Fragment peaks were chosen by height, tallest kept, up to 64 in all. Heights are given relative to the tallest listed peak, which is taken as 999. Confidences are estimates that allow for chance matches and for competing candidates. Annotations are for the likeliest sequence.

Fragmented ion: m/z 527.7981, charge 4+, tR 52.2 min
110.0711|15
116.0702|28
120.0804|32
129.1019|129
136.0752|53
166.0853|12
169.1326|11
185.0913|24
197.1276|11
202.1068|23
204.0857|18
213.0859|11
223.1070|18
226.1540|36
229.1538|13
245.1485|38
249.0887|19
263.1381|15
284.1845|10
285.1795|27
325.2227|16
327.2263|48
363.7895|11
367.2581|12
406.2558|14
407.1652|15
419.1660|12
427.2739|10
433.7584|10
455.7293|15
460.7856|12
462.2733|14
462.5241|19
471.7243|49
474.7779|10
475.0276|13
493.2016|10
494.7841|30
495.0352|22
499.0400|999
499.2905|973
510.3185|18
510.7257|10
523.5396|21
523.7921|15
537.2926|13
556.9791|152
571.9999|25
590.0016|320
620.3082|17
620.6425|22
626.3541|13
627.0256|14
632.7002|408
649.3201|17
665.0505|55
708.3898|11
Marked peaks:
166.0853 y_1
263.1381 y_2
620.3082 y_5
708.3898 y_13^2
556.9791 y_15^3
590.0016 y_16^3
632.7002 y_17^3
474.7779 y_17^4
665.0505 y_18^3
499.0400 y_18^4
213.0859 b_2
185.0913 a_2
523.5396 p-NH3^4
325.2227 int PKV
120.0804 immonium F
475.0276 y_17^4+i
499.2905 y_18^4+i
523.7921 p-NH3^4+i
Sequence: DPKVPRAGTLPLRSSRNPF
Confidence: 0.99
Mods: none | Molecular formula: C93H154N30O26 | Share of listed intensity explained: 78% | Bond coverage: 8 of 18 | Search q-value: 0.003 | From protein: Exocyst complex component 3-like protein 2 (EXOC3L2, Q2M3D2) | Position in protein: 11-29 | Species: Homo sapiens | Precursor neutral mass: 2107.163 Da

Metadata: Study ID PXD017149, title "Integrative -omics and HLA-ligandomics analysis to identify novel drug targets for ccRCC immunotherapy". The analysed material came from Homo sapiens. Experimental condition: material: tumor tissue; clinical group: clear cell renal cell carcinoma; extract: HLA class II peptides (Tü39 and L243 immunoprecipitation). These are peptides measured without any protease digest. Instrument used: LTQ Orbitrap. Fragmentation used: HCD.